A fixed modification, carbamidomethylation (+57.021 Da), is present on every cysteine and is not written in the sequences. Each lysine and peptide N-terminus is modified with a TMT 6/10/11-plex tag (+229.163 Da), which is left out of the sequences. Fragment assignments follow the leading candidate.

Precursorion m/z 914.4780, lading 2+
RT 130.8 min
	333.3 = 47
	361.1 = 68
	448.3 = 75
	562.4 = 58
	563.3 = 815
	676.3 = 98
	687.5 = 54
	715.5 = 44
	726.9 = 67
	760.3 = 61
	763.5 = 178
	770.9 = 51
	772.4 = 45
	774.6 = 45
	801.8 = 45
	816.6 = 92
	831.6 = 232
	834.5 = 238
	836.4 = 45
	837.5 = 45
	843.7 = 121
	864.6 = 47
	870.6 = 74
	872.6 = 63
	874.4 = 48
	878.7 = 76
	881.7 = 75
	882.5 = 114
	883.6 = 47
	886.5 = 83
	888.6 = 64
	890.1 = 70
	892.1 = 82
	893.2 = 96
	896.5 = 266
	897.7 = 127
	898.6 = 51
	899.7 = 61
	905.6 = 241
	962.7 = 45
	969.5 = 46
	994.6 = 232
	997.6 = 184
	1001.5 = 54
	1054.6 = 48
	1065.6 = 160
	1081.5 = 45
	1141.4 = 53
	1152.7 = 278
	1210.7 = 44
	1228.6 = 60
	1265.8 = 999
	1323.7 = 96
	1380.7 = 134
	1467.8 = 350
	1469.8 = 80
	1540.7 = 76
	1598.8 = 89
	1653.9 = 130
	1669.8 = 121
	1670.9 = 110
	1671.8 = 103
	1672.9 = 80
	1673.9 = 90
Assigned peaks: 687.5 (y6); 774.6 (y7 +S); 831.6 (y8 +G); 994.6 (y9 +Y); 1065.6 (y10 +A); 1152.7 (y11 +S); 1265.8 (y12 +L); 1380.7 (y13 +D); 1467.8 (y14 +S); 361.1 (b1 +M); 448.3 (b2 +S); 563.3 (b3 +D); 676.3 (b4 +L); 763.5 (b5 +S); 834.5 (b6 +A); 997.6 (b7 +Y); 1054.6 (b8 +G); 1228.6 (b10 +SS); 1469.8 (b12 +IQ); 1540.7 (b13 +A); 1653.9 (b14 +L); 816.6 (b6-H2O); 1210.7 (b10-H2O); 1323.7 (b11-H2O); 333.3 (a1); 969.5 (a7); 905.6 (precursor-H2O++)
Proposed sequence: MSDLSAYGSSIQALR [firm]
Modified residues: only the fixed ones | Molecular formula: C75[13C]4H131N20[15N]O26S | Monoisotopic mass: 1826.9399 Da | Error: +0.8 ppm | Protein match: Spectrin alpha chain, non-erythrocytic 1 (SPTAN1, Q13813) | Neutral mass: 1826.941 Da | Specificity: one end was not made by the enzyme

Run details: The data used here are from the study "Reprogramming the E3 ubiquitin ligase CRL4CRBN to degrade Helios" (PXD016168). Organism of origin: Homo sapiens. Recorded for this sample: run type: fraction series; strain: Jurkat; material: cells; health: T-cell acute lymphoblastic leukemia cell line; time: 4 hours; tmt channels: vehicle (DMSO) x3, ALV1 1 µM, ALV2 1 µM; fraction: 11. The peptides come from proteins digested with trypsin. The fragmentation method was CID, and the measurements were made on Orbitrap Fusion Lumos. Fragment masses are of low resolution, good to about 0.5 m/z.